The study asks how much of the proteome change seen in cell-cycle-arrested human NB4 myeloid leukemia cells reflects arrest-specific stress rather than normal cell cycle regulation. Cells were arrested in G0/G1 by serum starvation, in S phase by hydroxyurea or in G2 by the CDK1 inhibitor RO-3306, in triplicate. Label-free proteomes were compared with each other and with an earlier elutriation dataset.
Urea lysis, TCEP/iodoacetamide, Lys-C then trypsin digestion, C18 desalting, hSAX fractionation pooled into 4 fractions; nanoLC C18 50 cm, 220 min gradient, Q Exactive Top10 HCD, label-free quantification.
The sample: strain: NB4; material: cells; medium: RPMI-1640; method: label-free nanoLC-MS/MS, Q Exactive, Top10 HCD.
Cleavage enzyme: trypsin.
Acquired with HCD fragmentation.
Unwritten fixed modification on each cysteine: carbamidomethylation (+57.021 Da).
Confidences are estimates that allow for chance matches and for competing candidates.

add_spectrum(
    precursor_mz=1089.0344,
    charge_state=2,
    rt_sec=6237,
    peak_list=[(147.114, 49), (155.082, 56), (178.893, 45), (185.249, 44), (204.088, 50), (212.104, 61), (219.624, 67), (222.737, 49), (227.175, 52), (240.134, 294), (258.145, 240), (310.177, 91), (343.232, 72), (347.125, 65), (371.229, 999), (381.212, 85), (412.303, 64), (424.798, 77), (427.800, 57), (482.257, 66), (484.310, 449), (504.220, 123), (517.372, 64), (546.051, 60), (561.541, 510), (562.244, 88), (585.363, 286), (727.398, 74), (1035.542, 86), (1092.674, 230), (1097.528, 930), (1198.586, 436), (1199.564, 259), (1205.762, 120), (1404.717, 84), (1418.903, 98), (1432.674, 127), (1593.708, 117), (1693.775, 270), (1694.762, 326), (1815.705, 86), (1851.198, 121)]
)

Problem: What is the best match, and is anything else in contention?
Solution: (+43.01)-TIIITCSFTPGSCTLTAYK, 99%

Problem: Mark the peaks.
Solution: y1 (147.114); internal-PG (155.082); internal-II (227.175); b2-H2O (240.134); b2 (258.145); y2 (310.177); a3 (343.232); b3 (371.229); y3 (381.212); y4 (482.257); b4 (484.310); b5 (585.363); y10 (1097.528); y11 (1198.586); y13 (1432.674); y15 (1693.775)

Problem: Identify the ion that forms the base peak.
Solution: Ion: b3. m/z: 371.229. Corresponds to the first 3 residues (TII), charge 1+.

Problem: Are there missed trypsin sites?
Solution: It has none.

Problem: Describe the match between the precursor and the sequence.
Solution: Since the calculated m/z is 1089.0345, the error works out to -0.1 ppm.

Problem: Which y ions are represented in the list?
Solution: y1, y2, y3, y4, y10, y11, y13 and y15.